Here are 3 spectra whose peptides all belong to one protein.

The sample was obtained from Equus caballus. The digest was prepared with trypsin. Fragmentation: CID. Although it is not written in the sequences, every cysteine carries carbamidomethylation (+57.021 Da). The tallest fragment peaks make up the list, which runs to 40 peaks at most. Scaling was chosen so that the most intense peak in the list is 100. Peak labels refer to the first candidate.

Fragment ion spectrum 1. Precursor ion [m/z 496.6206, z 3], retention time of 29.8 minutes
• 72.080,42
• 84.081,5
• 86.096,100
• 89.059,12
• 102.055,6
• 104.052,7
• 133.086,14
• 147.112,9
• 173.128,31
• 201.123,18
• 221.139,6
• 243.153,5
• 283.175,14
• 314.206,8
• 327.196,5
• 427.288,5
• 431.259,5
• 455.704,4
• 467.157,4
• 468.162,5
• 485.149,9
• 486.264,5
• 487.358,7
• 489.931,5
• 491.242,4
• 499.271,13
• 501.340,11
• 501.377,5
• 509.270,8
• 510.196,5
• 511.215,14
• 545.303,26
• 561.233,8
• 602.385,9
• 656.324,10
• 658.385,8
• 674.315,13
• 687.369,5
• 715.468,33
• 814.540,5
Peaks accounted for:
147.112,y1
501.340,y4
602.385,y5
715.468,y6
814.540,y7
561.233,b5
674.315,b6
201.123,a2
314.206,internal VLT
427.288,internal IVLT
72.080,imm V
84.081,imm K-NH3
86.096,imm L/I
104.052,imm M
Match: LDMSNIVLTLIQK 99%

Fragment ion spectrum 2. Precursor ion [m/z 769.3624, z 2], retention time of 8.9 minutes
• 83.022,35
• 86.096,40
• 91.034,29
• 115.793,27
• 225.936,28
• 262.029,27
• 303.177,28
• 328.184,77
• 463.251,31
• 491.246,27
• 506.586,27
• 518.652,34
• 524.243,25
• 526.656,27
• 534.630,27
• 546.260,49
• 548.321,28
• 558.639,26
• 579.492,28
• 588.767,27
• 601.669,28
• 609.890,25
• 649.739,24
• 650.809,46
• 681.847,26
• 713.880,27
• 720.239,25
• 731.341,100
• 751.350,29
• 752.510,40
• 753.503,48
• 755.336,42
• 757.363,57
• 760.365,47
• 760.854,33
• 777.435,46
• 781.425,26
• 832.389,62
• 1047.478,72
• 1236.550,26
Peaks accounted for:
303.177,y2
546.260,y4
731.341,y6
832.389,y7
1047.478,y9
524.243,y9++
328.184,b3
491.246,b4
463.251,a4
760.365,precursor-H2O++
760.854,precursor-NH3++
86.096,imm L/I
Match: VDLYSQTGQQDQR 99%

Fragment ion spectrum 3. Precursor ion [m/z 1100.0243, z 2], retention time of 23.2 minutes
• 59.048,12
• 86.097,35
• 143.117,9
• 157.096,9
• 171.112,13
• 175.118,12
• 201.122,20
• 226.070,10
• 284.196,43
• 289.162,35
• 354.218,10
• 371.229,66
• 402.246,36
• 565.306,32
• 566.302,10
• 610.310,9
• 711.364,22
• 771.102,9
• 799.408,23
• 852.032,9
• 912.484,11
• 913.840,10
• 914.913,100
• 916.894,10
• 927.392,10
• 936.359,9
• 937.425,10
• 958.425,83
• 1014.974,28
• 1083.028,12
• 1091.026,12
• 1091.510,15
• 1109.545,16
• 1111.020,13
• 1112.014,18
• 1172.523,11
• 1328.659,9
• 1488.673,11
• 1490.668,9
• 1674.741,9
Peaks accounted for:
175.118,y1
289.162,y2
402.246,y3
565.306,y4
799.408,y6
912.484,y7
1328.659,y11
1488.673,y12
1674.741,y14
914.913,y16++
1014.974,y18++
171.112,b2
284.196,b3
371.229,b4
711.364,b8
958.425,b10
1172.523,b12
143.117,a2
1091.026,precursor-H2O++
1091.510,precursor-NH3++
201.122,internal IS
86.097,imm L/I
Match: AVISPGGECSVDDLSFYINR 99%

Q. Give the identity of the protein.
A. A-kinase anchoring protein 4 (AKAP4, F6Y5Z4).

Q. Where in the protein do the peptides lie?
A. VDLYSQTGQQDQR (18-30), AVISPGGECSVDDLSFYINR (196-215), LDMSNIVLTLIQK (616-628).

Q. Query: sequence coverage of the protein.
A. Covered: 46 of 848 residues = 5%.